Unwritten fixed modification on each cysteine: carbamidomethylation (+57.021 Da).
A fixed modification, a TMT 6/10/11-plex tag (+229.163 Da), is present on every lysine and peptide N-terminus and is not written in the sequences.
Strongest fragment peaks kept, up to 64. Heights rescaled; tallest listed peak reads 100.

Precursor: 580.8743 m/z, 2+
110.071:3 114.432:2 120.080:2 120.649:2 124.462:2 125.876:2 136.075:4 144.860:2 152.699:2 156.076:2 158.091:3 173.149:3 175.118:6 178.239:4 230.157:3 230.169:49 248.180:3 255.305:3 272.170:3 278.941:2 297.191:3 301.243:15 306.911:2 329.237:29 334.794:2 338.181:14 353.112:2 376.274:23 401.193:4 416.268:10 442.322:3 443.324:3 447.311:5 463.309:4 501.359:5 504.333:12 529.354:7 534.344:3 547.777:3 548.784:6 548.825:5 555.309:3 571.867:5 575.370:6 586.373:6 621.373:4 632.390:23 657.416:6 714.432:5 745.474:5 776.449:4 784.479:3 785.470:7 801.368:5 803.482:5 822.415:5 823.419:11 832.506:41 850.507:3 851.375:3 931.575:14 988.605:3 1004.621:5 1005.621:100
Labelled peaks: tag ion at 230.169; y7 at 832.506; b1 at 329.237; y5 at 632.390; y1 at 376.274; a1 at 301.243; y3 at 504.333; b2 at 416.268; b7 at 785.470; b3 at 529.354; y4 at 575.370; b4 at 586.373; b5 at 657.416; precursor-H2O 2+ at 571.867; b6 at 714.432; y2 at 447.311; a3 at 501.359; y6 at 745.474
Call: VSLGAGAK 99%
Chemical formula: C46[13C]8H95N11[15N]2O14
Matched intensity: 49%
Bond coverage: 7 of 7
Source protein: Nucleophosmin (NPM1, A0ABI7YET5)
Location: 47-54
Precursor neutral mass: 1159.734 Da
Termini: one end was not made by the enzyme

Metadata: The specimen is from Felis catus. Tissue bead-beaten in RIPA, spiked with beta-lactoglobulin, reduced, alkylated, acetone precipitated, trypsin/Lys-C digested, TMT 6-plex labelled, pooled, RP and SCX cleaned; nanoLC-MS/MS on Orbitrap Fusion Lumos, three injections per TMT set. Experimental condition: material: kidney cortex. enzyme=trypsin. These spectra were measured on Orbitrap Fusion Lumos.